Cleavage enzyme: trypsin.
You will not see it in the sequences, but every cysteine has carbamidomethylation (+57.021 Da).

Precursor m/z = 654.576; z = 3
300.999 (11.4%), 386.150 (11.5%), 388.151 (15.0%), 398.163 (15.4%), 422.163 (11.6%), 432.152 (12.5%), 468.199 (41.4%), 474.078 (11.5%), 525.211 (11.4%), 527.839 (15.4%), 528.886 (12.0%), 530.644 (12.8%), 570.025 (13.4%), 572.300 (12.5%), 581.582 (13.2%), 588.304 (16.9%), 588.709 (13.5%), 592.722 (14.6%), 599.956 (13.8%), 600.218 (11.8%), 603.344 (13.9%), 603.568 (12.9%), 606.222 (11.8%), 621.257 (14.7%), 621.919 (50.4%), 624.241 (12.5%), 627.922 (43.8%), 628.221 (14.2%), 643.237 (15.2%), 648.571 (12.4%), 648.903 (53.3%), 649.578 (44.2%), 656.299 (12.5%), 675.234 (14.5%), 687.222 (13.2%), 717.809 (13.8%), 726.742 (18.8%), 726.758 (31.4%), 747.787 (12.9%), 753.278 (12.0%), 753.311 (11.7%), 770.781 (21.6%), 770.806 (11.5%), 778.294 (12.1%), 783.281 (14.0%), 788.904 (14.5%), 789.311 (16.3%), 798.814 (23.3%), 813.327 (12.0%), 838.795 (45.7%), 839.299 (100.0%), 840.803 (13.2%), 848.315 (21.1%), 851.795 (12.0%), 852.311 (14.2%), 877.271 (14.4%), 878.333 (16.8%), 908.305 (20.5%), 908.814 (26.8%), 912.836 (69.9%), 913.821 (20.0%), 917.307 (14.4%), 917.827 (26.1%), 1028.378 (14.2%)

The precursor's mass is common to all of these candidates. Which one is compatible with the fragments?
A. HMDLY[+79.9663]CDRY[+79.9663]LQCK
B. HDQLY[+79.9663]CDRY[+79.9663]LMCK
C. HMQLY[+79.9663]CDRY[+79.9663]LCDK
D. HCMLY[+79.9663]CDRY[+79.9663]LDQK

It's C: HMQLY[+79.9663]CDRY[+79.9663]LCDK. Counting the matched b and y ions gives 2 for A, 2 for B, 10 for C and 2 for D.

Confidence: firm, 99%
Peak labels: y(3) at 422.163 | y(7)++ at 525.211 | b(8)++ at 592.722 | precursor-H3PO4+++ at 621.919 | precursor-H2O+++ at 648.571 | precursor-NH3+++ at 648.903 | y(9)++ at 726.742 | b(5) at 753.278 | b(10)++ at 770.781 | y(5) at 778.294 | y(10)++ at 783.281 | y(11)-NH3++ at 838.795 | b(12)++ at 908.305 | b(12)++ M+1 at 908.814 | y(12)++ at 912.836